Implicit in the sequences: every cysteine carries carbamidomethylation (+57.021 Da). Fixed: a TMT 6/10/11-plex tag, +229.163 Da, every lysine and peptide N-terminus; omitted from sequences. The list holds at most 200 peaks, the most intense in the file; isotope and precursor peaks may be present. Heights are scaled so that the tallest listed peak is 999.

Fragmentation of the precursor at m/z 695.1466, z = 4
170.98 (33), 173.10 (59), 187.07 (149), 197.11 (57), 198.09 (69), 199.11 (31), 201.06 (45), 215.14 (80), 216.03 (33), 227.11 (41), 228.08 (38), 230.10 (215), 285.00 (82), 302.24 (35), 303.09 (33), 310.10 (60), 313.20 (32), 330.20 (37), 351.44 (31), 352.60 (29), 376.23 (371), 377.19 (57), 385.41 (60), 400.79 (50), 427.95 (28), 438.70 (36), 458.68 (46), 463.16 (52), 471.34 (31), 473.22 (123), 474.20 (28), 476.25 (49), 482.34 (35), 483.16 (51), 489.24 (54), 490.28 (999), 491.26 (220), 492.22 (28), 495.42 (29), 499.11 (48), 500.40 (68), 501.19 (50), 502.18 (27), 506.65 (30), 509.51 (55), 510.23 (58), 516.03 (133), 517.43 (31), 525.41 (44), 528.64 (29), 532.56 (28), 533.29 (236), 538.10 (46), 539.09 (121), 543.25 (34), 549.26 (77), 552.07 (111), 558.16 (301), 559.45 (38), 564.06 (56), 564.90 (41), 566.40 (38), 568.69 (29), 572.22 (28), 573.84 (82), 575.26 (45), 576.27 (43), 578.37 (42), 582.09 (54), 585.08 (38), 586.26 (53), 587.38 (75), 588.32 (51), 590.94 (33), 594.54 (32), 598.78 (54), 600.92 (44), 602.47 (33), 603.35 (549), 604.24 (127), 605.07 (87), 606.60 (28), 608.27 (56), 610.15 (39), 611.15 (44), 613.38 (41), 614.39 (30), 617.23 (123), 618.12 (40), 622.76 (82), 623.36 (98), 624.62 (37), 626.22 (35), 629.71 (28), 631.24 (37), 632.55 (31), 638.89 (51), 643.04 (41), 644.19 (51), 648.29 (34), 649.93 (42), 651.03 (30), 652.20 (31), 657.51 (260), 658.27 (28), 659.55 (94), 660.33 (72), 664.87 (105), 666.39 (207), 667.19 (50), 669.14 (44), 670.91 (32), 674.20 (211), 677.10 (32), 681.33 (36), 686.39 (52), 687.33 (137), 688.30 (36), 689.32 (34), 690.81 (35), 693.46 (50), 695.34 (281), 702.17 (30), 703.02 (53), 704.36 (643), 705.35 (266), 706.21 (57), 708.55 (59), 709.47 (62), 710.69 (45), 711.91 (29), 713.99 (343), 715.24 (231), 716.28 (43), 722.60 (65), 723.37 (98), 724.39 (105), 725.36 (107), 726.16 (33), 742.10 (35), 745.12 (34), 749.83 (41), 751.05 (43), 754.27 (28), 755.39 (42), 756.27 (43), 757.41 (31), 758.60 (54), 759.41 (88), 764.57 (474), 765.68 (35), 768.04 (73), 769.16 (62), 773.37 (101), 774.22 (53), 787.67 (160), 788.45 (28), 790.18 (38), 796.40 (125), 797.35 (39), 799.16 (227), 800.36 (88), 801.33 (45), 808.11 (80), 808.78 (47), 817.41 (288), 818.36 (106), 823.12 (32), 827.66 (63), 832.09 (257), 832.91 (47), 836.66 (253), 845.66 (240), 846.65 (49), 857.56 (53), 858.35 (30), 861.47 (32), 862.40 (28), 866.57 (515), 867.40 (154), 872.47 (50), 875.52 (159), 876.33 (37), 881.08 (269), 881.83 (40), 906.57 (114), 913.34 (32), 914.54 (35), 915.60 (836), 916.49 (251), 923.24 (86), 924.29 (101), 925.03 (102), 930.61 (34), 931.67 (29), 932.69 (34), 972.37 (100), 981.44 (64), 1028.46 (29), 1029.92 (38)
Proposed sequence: KLS(+79.97)FTESLTSGASLLTLNK, 0.55; alternatively KLSFT(+79.97)ESLTSGASLLTLNK, 0.20; alternatively KLSFTES(+79.97)LTSGASLLTLNK, 0.20
Protein match: Nuclear factor NF-kappa-B p105 subunit (NFKB1, P19838) | Position in protein: 935-953 | Measured neutral mass: 2776.557 Da
What each peak is for the first candidate:
ion	m/z
y1	376.23
y1 iso1	377.19
y2-NH3	473.22
y2-NH3 iso1	474.20
y2	490.28
y2 iso1	491.26
b5++	558.16
b6-H3PO4++ or y9++	573.84
b1	587.38
y3	603.35
y3 iso1	604.24
b7-H3PO4++ or y10++	617.23
b6++	622.76
b7++	666.39
y4	704.36
y4 iso1	705.35
b9-H3PO4++ or y12++	724.39
b9-H2O++	764.57
b9++	773.37
b11-H3PO4++	796.40
y5 or b10++	817.41
y14++ or b12-H3PO4++	832.09
b11++	845.66
b13-H3PO4++	875.52
b12++	881.08
b13-H2O++	915.60
y6	930.61

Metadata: The biological source of the sample is Homo sapiens. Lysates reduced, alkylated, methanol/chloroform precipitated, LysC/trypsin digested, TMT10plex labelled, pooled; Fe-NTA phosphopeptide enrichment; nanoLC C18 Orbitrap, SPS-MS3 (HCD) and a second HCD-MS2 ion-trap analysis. Experimental condition: material: liver biopsy; clinical group: chronic hepatitis C virus infection; treatment: before and after direct-acting antiviral therapy mixed in TMT plex. The spectra were recorded on Orbitrap Fusion. Fragments were measured at unit resolution, so match them within 0.5 m/z.